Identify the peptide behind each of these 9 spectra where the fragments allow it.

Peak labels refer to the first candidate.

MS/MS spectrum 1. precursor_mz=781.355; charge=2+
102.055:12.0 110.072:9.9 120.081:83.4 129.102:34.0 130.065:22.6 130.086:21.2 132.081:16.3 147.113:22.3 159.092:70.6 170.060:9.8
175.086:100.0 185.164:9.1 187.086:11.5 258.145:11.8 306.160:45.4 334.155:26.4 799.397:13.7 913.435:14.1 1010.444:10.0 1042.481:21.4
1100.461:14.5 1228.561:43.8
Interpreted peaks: 147.11 is y1+, 799.40 is y7+, 913.44 is y8+, 1042.48 is y9+, 1228.56 is y10+, 334.16 is b2+, 129.10 is y1-H2O+, 130.09 is y1-NH3+, 306.16 is a2+, 102.06 is imm(E), 120.08 is imm(F), 159.09 is imm(W)
Peptide: FWWENPGVFTEK with a sodium ion in place of a proton (+21.982 Da) (unlocalised)
Confidence: low, 40%
Could also be: other [low, 60%]

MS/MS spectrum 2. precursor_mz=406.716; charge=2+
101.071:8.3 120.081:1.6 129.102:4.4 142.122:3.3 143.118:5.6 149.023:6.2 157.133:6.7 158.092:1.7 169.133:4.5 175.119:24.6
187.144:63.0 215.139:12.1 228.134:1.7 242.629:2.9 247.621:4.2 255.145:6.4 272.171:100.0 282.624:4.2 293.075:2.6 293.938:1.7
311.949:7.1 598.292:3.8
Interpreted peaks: 175.12 is y1+, 272.17 is y2+, 242.63 is y4++, 598.29 is y5+, 215.14 is b2+, 158.09 is y1-NH3+, 255.15 is y2-NH3+, 187.14 is a2+, 228.13 is internal LN
Peptide: TLNPDPR
Confidence: fairly high, 95%
Formula: C34H57N11O12
Order not fixed by the main ion series: T1-L2, P4-D5

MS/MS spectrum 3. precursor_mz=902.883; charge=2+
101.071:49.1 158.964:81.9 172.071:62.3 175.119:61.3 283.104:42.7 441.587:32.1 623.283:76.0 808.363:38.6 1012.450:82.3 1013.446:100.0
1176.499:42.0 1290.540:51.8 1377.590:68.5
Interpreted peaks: 175.12 is y1+, 623.28 is y5+, 1013.45 is y9+, 1176.50 is y10+, 1290.54 is y11+, 172.07 is b2+, 283.10 is b4-NH3+, 101.07 is imm(Q)
Peptide: GNAGQSNYGFAN(+0.98)STMER
Confidence: very low, 30%
Could also be: GNAGQSN(+0.98)YGFANSTMER [very low, 10%]; other [low, 60%]

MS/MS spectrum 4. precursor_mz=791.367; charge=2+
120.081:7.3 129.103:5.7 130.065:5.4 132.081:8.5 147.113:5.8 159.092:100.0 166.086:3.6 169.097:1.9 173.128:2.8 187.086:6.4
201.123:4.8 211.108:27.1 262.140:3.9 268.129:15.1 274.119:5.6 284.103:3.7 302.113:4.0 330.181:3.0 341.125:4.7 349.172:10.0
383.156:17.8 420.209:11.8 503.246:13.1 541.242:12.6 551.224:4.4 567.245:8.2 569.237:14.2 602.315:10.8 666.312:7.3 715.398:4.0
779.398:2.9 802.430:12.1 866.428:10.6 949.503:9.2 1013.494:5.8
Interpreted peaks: 147.11 is y1+, 262.14 is y2+, 349.17 is y3+, 420.21 is y4+, 567.25 is y5+, 666.31 is y6+, 779.40 is y7+, 866.43 is y8+, 1013.49 is y9+, 211.11 is b2+, 268.13 is b3+, 383.16 is b4+, 569.24 is b5+, 129.10 is y1-H2O+, 503.25 is y5-CH4SO+, 602.32 is y6-CH4SO+, 715.40 is y7-CH4SO+, 802.43 is y8-CH4SO+, 949.50 is y9-CH4SO+, 551.22 is b5-H2O+, 541.24 is a5+, 173.13 is internal SI-CO, 201.12 is internal SI, 274.12 is internal DW-CO, 302.11 is internal DW, 120.08 is imm(F), 159.09 is imm(W)
Peptide: LN(-17.03)GDWFSIVM(+15.99)ASDK
Confidence: medium, 75%
Could also be: other [very low, 25%]

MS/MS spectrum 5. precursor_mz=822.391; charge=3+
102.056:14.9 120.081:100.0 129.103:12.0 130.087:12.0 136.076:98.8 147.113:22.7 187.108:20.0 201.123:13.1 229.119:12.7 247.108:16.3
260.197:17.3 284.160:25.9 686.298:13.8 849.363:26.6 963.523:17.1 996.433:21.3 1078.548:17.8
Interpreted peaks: 147.11 is y1+, 260.20 is y2+, 963.52 is y9+, 1078.55 is y10+, 686.30 is b6+, 849.36 is b7+, 996.43 is b8+, 129.10 is y1-H2O+, 130.09 is y1-NH3+, 201.12 is internal VE-CO, 229.12 is internal VE, 284.16 is internal PK(+58.01), 102.06 is imm(E), 120.08 is imm(F), 136.08 is imm(Y)
Peptide: TPK(+58.01)DGEYFVEYDGGNTFNILK
Confidence: very low, 35%
Could also be: other [medium, 65%]

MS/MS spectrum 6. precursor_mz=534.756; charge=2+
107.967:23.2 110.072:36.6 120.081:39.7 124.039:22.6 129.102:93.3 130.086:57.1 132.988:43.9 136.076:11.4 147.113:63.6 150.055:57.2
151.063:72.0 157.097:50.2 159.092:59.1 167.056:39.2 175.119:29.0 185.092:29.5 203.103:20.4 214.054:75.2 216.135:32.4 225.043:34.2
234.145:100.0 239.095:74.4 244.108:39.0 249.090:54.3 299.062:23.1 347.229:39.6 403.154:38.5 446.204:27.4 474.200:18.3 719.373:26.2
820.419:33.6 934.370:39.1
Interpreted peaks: 147.11 is y1+, 234.15 is y2+, 347.23 is y3+, 719.37 is y6+, 820.42 is y7+, 249.09 is b2+, 129.10 is y1-H2O+, 130.09 is y1-NH3+, 216.14 is y2-H2O+, 185.09 is b2-CH4SO+, 474.20 is internal TEGW, 159.09 is imm(W)
Peptide: TM(+15.99)TEGWISK
Confidence: high, 99%
Formula: C46H73N11O16S
Order not fixed by the main ion series: T1-M2, E4-W6

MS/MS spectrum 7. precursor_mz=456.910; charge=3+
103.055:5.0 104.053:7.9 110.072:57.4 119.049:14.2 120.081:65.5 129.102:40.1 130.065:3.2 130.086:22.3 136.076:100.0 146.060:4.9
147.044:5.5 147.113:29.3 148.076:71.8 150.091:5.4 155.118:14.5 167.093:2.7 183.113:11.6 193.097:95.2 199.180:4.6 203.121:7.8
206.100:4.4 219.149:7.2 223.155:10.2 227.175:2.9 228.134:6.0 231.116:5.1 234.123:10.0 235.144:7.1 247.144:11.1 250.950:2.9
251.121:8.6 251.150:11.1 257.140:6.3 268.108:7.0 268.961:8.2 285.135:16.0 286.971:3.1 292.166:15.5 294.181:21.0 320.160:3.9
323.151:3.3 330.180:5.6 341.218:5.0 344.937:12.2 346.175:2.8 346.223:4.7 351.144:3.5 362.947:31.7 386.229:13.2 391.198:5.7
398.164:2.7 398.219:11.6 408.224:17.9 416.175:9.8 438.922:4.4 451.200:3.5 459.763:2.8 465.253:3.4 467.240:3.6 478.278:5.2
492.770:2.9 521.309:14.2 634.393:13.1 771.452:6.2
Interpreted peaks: 147.11 is y1+, 294.18 is y2+, 408.22 is y3+, 521.31 is y4+, 634.39 is y5+, 771.45 is y6+, 386.23 is y6++, 459.76 is y7++, 320.16 is b2+, 451.20 is b3+, 129.10 is y1-H2O+, 130.09 is y1-NH3+, 391.20 is y3-NH3+, 193.10 is a1+, 292.17 is a2+, 199.18 is internal LI-CO, 203.12 is internal VM-CO, 223.16 is internal HL-CO, 227.18 is internal LI, 228.13 is internal IN, 231.12 is internal VM, 251.15 is internal HL, 257.14 is internal FH-CO, 285.14 is internal FH, 341.22 is internal LIN, 398.22 is internal FHL, 416.18 is internal MFH, 478.28 is internal HLIN, 104.05 is imm(M), 110.07 is imm(H), 120.08 is imm(F), 136.08 is imm(Y)
Peptide: (+57.02)-YVMFHLINFK
Confidence: medium, 70%
Could also be: other [very low, 30%]

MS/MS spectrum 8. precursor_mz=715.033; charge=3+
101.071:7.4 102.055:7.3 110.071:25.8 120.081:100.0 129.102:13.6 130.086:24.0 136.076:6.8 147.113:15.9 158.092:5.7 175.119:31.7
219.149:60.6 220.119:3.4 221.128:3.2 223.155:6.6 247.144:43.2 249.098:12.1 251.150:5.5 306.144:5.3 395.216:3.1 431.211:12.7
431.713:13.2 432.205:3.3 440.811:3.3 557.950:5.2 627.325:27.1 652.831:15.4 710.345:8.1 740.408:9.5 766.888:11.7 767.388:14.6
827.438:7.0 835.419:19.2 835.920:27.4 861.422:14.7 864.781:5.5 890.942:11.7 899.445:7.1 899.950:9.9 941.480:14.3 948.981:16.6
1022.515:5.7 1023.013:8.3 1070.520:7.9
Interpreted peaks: 175.12 is y1+, 627.33 is y5+, 740.41 is y6+, 827.44 is y7+, 941.48 is y8+, 1070.52 is y9+, 710.35 is y12++, 766.89 is y13++, 835.42 is y14++, 899.45 is y15++, 948.98 is y16++, 1022.52 is y17++, 247.14 is b2+, 861.42 is b7+, 431.21 is b7++, 158.09 is y1-NH3+, 890.94 is y15-NH3++, 219.15 is a2+, 223.16 is internal HI-CO, 251.15 is internal HI, 306.14 is internal GFT, 101.07 is imm(Q), 102.06 is imm(E), 110.07 is imm(H), 120.08 is imm(F), 431.71 is b7++ isotope, 767.39 is y13++ isotope, 835.92 is y14++ isotope, 899.95 is y15++ isotope, 1023.01 is y17++ isotope
Peptide: VFVQHIDVLENSLGFTFR with a sodium ion in place of a proton (+21.982 Da); the site is not settled
Confidence: fairly high, 90%

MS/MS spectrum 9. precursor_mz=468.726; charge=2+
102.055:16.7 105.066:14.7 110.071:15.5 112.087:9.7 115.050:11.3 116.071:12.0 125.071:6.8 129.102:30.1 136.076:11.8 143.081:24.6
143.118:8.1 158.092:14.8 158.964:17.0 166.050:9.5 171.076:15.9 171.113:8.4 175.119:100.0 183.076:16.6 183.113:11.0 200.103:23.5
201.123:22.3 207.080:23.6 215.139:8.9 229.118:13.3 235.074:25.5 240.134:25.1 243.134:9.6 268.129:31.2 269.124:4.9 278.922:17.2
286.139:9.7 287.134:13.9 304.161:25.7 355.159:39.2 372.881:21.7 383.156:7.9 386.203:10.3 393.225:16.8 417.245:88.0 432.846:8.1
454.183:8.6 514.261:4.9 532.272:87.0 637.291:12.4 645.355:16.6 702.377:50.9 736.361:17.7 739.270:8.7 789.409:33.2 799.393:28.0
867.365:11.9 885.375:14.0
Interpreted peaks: 175.12 is y1+, 304.16 is y2+, 417.25 is y3+, 532.27 is y4+, 645.36 is y5+, 702.38 is y6+, 789.41 is y7+, 235.07 is b2+, 158.09 is y1-NH3+, 287.13 is y2-NH3+, 514.26 is y4-H2O+, 386.20 is y7-H2O++, 171.08 is b2-CH4SO+, 207.08 is a2+, 143.12 is internal GL-CO, 171.11 is internal GL, 201.12 is internal LD-CO, 215.14 is internal LE-CO, 229.12 is internal LD, 243.13 is internal LE, 286.14 is internal GLD, 102.06 is imm(E), 112.09 is imm(R-NH3)
Peptide: M(+15.99)SGLDLER
Confidence: high, 99%
Formula: C37H65N11O15S
Order not fixed by the main ion series: none

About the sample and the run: Species: Rattus norvegicus. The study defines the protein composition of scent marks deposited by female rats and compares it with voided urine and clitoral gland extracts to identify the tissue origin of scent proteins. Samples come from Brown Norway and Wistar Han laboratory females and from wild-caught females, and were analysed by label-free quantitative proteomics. Scent marks, urine or clitoral gland extracts diluted in 25 mM ammonium bicarbonate, in-solution trypsin digestion; nanoLC C18 (50 cm) 3-40% acetonitrile gradient, Q Exactive or Q Exactive HF, DDA top-10 HCD, label-free quantification. Proteolysis was carried out with trypsin.